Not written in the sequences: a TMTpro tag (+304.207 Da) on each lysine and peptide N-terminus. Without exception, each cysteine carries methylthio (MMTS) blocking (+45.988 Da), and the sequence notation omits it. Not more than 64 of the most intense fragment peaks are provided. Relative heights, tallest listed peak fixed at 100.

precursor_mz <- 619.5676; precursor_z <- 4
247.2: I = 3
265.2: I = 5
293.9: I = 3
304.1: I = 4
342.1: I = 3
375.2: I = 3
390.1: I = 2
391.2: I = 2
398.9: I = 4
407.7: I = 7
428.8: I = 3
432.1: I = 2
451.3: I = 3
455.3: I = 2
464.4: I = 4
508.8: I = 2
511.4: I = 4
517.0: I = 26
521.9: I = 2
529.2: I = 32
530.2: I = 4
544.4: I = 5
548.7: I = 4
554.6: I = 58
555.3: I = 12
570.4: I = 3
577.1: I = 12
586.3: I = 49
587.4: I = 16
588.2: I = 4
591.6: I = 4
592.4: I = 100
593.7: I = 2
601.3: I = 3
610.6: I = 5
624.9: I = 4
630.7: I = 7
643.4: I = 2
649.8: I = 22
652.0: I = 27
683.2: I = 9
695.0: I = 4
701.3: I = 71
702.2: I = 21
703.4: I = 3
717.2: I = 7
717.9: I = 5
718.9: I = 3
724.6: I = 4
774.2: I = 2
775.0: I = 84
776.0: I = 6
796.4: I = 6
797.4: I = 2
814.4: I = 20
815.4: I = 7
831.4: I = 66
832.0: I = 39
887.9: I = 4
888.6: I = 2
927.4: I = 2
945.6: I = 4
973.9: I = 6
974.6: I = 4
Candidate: RIPSEEASQMDLLDGPGAER
Match probability: 99%
Close rivals: nothing close
PTMs: only the fixed ones | Error: +0.7 ppm | Explained intensity: 46% | Source protein: ALK tyrosine kinase receptor (ALK, Q9UM73) | Protein positions: 292-311 | Protein's organism: Homo sapiens | Observed mass: 2474.241 Da | Residues whose order the peaks leave open: R1-A7, S8-D11, E19-R20
Labelled peaks: y2 304.1, y3 375.2, y4 432.1, y5 529.2, y5 isotope 530.2, y6 586.3, y7-H2O 683.2, y13++ 695.0, y7 701.3, y7 isotope 702.2, b11++ 775.0, y8-H2O 796.4, y8 814.4, y8 isotope 815.4, b12++ 831.4, y9 927.4, b14++ 945.6

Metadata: Origin (species): Homo sapiens. Sample conditions: strain: neuroblastoma cell line expressing inducible ALK-BirA*; material: cells; extract: streptavidin pull-down of biotinylated proteins. Peptides were produced with trypsin as the protease. Setup: Orbitrap Fusion Lumos, CID. Fragments were measured at unit resolution, so match them within 0.5 m/z.